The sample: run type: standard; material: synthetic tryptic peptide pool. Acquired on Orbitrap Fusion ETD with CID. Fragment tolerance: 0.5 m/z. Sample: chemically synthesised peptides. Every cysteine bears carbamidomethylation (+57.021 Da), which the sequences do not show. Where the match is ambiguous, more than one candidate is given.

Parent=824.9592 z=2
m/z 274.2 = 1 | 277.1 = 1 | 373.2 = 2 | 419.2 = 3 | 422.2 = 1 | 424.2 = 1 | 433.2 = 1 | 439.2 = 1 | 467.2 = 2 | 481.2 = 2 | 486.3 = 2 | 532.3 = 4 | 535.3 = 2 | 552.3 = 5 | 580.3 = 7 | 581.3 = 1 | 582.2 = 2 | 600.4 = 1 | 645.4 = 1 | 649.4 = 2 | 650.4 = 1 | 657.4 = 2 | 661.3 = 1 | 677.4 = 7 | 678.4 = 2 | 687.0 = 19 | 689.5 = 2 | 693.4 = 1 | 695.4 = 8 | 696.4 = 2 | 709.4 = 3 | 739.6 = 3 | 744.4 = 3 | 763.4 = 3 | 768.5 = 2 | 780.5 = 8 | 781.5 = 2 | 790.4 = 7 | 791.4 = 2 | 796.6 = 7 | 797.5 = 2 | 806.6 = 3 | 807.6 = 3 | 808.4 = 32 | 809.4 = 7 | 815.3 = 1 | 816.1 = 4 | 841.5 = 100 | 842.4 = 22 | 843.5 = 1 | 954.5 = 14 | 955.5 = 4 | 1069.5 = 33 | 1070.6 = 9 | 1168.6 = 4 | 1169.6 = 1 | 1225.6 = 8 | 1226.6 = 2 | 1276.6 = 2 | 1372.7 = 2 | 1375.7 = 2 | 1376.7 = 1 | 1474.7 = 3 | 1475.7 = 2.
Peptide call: LYFGVDLPSGNLVVR
Certainty: very strong, 99%
Next best: none
Modified residues: none; Theoretical neutral mass: 1647.8984 Da; Share of listed intensity explained: 86%; Backbone bonds with an ion: 14 of 14; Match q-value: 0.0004
Annotated peaks:
ion	m/z
y2 +VR	274.2
y3 +V	373.2
y4 +L	486.3
y5 +N	600.4
y6 +G	657.4
y7 +S	744.4
y8 +P	841.5
y9 +L	954.5
y10 +D	1069.5
y10²⁺	535.3
y11 +V	1168.6
y12 +G	1225.6
y13 +F	1372.7
y13²⁺	687.0
y14²⁺ +Y	768.5
b5	580.3
b6 +D	695.4
b7 +L	808.4
b13	1375.7
b14 +V	1474.7
b6-H2O	677.4
b7-H2O	790.4
a5	552.3
a7	780.5
precursor-H2O²⁺	816.1
b5 iso1	581.3
b6-H2O iso1	678.4
b6 iso1	696.4
b7-H2O iso1	791.4
b7 iso1	809.4
y8 iso1	842.4
y9 iso1	955.5
y10 iso1	1070.6
y11 iso1	1169.6
y12 iso1	1226.6
b13 iso1	1376.7
b14 iso1	1475.7